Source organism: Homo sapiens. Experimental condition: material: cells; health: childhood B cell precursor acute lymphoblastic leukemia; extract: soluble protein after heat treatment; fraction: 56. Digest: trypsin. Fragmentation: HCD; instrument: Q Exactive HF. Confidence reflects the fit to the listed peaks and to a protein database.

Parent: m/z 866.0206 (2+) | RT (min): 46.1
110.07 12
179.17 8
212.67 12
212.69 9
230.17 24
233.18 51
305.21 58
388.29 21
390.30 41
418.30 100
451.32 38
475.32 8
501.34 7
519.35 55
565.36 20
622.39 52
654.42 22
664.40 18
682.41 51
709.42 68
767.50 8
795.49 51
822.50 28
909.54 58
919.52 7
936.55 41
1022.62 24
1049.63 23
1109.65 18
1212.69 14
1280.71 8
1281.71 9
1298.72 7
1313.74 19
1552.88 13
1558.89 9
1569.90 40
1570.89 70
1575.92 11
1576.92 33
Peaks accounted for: 451.32 [y1], 565.36 [y2], 622.39 [y3], 709.42 [y4], 822.50 [y5], 936.55 [y6], 1049.63 [y7], 1212.69 [y8], 1313.74 [y9], 418.30 [b1], 519.35 [b2], 682.41 [b3], 795.49 [b4], 909.54 [b5], 1022.62 [b6], 1109.65 [b7], 1280.71 [b9], 919.52 [y6-NH3], 501.34 [b2-H2O], 664.40 [b3-H2O], 390.30 [a1], 654.42 [a3], 767.50 [a4], 305.21 [whole tag], 1281.71 [b9 isotope]
Match: (+304.21)-LTYLNLSGNK(+304.21)
Match probability: 99%
Modifications: a TMTpro tag on the N-terminus and a TMTpro tag on K10
Monoisotopic mass: 1730.0224 Da
Explained intensity: 72%
Cleavages seen: 9 of 9
Taxon: Homo sapiens